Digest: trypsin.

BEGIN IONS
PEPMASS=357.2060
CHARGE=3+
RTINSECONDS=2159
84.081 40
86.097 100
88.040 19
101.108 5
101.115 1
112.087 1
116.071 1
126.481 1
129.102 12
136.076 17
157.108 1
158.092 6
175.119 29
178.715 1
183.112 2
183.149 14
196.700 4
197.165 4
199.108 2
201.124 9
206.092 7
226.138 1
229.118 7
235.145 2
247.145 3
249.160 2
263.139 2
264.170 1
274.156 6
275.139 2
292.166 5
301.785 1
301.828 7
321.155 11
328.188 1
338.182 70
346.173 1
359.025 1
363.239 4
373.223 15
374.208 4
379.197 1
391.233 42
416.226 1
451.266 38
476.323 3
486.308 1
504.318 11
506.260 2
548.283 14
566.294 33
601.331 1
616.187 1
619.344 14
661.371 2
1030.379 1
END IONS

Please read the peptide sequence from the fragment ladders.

Precursor neutral mass is 1068.596 Da (m/z 357.2060, charge state 3+).

y-ion series, C-terminus onward, starting at 19.018 (water plus a proton):
y1 175.119: +156.101 = R
y2 338.182: +163.063 = Y
y3 451.266: +113.084 = L/I
y4 566.294: +115.028 = D
Mass difference, last y ion to MH+: 503.31 = unidentified residues

b series, N-terminal end first, starting from the mass of a proton (1.007):
b2 292.166: +291.159 = tentatively K + Y, order unknown
b3 391.233: +99.067 = V
b4 504.318: +113.085 = L/I
b5 619.344: +115.026 = D
Delta (MH+ - H2O - last b): 432.25 = unidentified residues

The steps fix [gap 291.159]VLDLYR, where a mass stands for residues that they leave open. Any L could be I.

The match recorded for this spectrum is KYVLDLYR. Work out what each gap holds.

- KY: calculated 291.158, observed 291.159
Total: 1068.597 Da calculated, 1068.596 Da from the precursor.

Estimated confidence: very strong
Ion assignments: imm K-NH3 at 84.08 | imm L/I at 86.10 | imm D at 88.04 | a1 at 101.11 | imm R-NH3 at 112.09 | imm Y at 136.08 | y1-H2O at 157.11 | y1-NH3 at 158.09 | y1 at 175.12 | internal LD-CO at 201.12 | y3++ at 226.14 | internal LD at 229.12 | internal YV-CO at 235.15 | internal YV at 263.14 | a2 at 264.17 | b2-H2O at 274.16 | b2-NH3 at 275.14 | b2 at 292.17 | y2-NH3 at 321.16 | internal VLD at 328.19 | y2 at 338.18 | a3 at 363.24 | b3-H2O at 373.22 | b3-NH3 at 374.21 | b3 at 391.23 | y3 at 451.27 | a4 at 476.32 | b4-H2O at 486.31 | b4 at 504.32 | y4-H2O at 548.28 | y4 at 566.29 | b5-H2O at 601.33 | b5 at 619.34 | y5-H2O at 661.37